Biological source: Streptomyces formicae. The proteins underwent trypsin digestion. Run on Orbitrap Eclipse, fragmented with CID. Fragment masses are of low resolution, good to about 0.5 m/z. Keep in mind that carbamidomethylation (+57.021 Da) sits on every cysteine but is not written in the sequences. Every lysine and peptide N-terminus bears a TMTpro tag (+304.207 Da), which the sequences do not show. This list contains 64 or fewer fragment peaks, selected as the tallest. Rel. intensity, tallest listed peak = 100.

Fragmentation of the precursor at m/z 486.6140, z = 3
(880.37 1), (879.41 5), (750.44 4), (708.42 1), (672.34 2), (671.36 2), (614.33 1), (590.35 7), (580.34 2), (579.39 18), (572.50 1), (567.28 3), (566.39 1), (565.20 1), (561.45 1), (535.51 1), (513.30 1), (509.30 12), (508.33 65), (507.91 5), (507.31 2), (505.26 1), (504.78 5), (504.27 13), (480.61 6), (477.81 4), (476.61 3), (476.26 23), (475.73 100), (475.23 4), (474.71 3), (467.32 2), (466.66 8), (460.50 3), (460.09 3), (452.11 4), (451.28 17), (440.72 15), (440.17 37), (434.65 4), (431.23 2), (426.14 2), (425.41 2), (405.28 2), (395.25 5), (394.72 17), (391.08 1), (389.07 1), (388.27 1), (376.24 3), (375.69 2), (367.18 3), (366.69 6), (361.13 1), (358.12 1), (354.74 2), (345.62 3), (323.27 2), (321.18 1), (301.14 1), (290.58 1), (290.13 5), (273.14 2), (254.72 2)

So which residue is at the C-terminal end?
The residue is lysine (K).

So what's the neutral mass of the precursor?
In daltons, 1456.820, from (m/z − 1.00728) × 3.

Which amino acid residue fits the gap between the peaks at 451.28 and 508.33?
The two peaks differ by 57.05; this matches glycine (G), residue mass 57.02.

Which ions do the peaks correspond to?
y1 at 451.28 | y2 at 508.33 | y3 at 579.39 | y3²⁺ at 290.13 | y4²⁺ at 354.74 | y5²⁺ at 434.65 | b1 at 376.24 | b3 at 590.35 | b4 at 750.44 | b4²⁺ at 375.69 | b5 at 879.41 | b5²⁺ at 440.17 | b6²⁺ at 475.73 | b7²⁺ at 504.27 | b4-H2O²⁺ at 366.69 | y1 iso1 at 452.11 | y2 iso1 at 509.30 | y3 iso1 at 580.34 | b5 iso1 at 880.37

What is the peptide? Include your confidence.
ALTCEAGK
How sure: confident, 99%
Other contenders: none

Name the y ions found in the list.
y1, y2, y3, y4 and y5.

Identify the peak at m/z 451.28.
The m/z 451.28 peak is y1, meaning the last residue (K), charge 1+.

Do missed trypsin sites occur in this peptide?
None were missed.

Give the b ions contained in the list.
b1, b3, b4, b5, b6 and b7.